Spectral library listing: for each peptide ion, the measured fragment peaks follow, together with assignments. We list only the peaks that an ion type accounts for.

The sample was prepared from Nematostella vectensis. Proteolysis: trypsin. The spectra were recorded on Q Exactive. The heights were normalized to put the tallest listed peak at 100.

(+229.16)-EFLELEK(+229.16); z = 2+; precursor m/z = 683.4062
    102.055=5 "imm E"
    120.080=13 "imm F"
    230.169=100 "whole tag"
    233.165=3 "int. FL-CO"
    243.133=2 "int. LE"
    261.159=2 "int. FL"
    331.217=24 "a1"
    359.211=48 "b1"
    376.275=42 "y1"
    390.201=3 "int. FLE"
    478.285=12 "a2"
    505.317=23 "y2"
    506.280=32 "b2"
    591.368=9 "a3"
    618.401=32 "y3"
    619.363=24 "b3"
    674.398=8 "precursor-H2O^2"
    720.409=9 "a4"
    729.432=4 "y4-H2O"
    747.443=24 "y4"
    748.404=51 "b4"
    833.495=3 "a5"
    860.526=18 "y5"
    861.488=22 "b5"
    962.534=3 "a6"
    990.530=19 "b6"
    1007.597=25 "y6"
Assignment confidence: almost certain, 99%

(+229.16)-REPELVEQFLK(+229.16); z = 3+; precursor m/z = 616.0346
    101.071=17 "imm Q"
    102.055=12 "imm E"
    120.081=37 "imm F"
    193.639=4 "b1^2"
    201.122=3 "int. VE-CO"
    227.102=6 "int. EP"
    229.118=6 "int. VE"
    230.169=33 "whole tag"
    240.097=10 "int. EQ-H2O"
    258.108=8 "int. EQ"
    306.686=3 "b3^2"
    340.185=3 "int. PEL"
    376.274=100 "y1"
    386.271=9 "b1"
    487.317=23 "a2"
    489.358=85 "y2"
    498.285=11 "b2-NH3"
    515.312=22 "b2"
    636.426=67 "y3"
    713.411=35 "a4"
    724.380=26 "b4-NH3"
    741.406=100 "b4"
    746.473=15 "y4-H2O"
    747.457=21 "y4-NH3"
    764.484=29 "y4"
    826.496=35 "a5"
    854.490=80 "b5"
    875.515=9 "y5-H2O"
    893.526=31 "y5"
    925.564=49 "a6"
    936.531=7 "b6-NH3"
    953.558=57 "b6"
    992.594=8 "y6"
    1054.607=33 "a7"
    1065.575=4 "b7-NH3"
    1082.601=93 "b7"
    1182.663=25 "a8"
    1210.659=74 "b8"
    1329.730=16 "a9"
    1357.726=20 "b9"
    1470.810=5 "b10"
Assignment confidence: almost certain, 99%

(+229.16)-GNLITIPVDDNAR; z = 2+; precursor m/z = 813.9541
    112.087=9 "imm R-NH3"
    158.092=12 "y1-NH3"
    169.133=9 "int. PV-CO"
    175.119=60 "y1"
    197.128=6 "int. PV"
    229.129=9 "y2-NH3"
    230.169=84 "whole tag"
    246.155=12 "y2"
    259.196=8 "a1"
    287.191=20 "b1"
    312.154=9 "int. PVD"
    343.171=14 "y3-NH3"
    360.198=100 "y3"
    373.239=10 "a2"
    401.233=50 "b2"
    427.181=15 "int. PVDD"
    458.199=6 "y4-NH3"
    475.225=90 "y4"
    486.322=44 "a3"
    514.317=71 "b3"
    541.222=6 "int. PVDDN"
    573.226=6 "y5-NH3"
    590.251=6 "y5"
    599.406=18 "a4"
    612.263=6 "int. PVDDNA"
    627.401=65 "b4"
    700.454=6 "a5"
    710.437=32 "b5-H2O"
    728.448=99 "b5"
    769.344=16 "y7-NH3"
    786.372=67 "y7"
    823.521=29 "b6-H2O"
    841.531=55 "b6"
    899.458=18 "y8"
    1000.503=51 "y9"
    1113.587=29 "y10"
    1152.678=11 "b9"
    1226.669=11 "y11"
    1267.705=10 "b10"
    1340.709=7 "y12"
Assignment confidence: almost certain, 99%

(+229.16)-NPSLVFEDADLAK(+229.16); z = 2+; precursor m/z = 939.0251
    120.081=5 "imm F"
    230.169=100 "whole tag"
    280.165=5 "int. PSL-H2O"
    298.175=7 "int. PSL"
    316.217=23 "a1"
    344.212=80 "b1"
    376.274=47 "y1"
    397.243=6 "int. PSLV"
    441.265=4 "b2"
    447.311=27 "y2"
    500.302=5 "a3"
    528.296=23 "b3"
    560.395=44 "y3"
    613.385=14 "a4"
    623.368=6 "b4-H2O"
    641.380=34 "b4"
    675.421=9 "y4"
    712.454=6 "a5"
    740.448=29 "b5"
    746.458=30 "y5"
    861.482=14 "y6"
    887.515=10 "b6"
    990.528=13 "y7"
    1016.559=7 "b7"
    1131.585=16 "b8"
    1137.595=32 "y8"
    1236.665=17 "y9"
    1317.646=21 "b10"
    1349.747=5 "y10"
    1430.729=6 "b11"
    1436.787=4 "y11"
    1501.770=5 "b12"
    1533.833=25 "y12"
Assignment confidence: almost certain, 99%